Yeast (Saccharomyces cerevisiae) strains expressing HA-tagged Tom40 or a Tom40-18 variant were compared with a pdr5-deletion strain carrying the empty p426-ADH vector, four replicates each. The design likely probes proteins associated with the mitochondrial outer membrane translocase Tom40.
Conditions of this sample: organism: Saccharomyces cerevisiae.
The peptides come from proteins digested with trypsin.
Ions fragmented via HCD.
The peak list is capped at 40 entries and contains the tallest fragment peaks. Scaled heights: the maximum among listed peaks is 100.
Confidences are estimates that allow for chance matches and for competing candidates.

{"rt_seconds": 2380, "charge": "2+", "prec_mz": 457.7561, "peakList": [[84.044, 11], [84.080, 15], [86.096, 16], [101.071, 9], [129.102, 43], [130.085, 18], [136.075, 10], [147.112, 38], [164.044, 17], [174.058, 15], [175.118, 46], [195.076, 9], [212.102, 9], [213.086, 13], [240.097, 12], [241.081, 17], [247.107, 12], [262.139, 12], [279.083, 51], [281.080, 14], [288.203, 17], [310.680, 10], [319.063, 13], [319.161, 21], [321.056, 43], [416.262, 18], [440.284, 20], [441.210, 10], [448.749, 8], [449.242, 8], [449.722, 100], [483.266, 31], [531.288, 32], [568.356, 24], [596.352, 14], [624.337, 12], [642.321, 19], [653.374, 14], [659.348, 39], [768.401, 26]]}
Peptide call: RTPQIGDK
ID confidence: 98%
Modified residues: none
Calculated monoisotopic mass: 913.4981 Da
Precursor mass error: -0.5 ppm
Explained peaks: 129.10 y1-H2O, 147.11 y1, 483.27 b4, 768.40 b7, 568.36 a5, 319.16 y3, 130.09 y1-NH3, 86.10 Imm-L/I, 84.08 Imm-K-NH3, 653.37 b6, 596.35 b5, 262.14 y2, 84.04 Imm-Q-NH3, 101.07 Imm-Q, 448.75 precursor-H2O^2, 449.24 precursor-NH3^2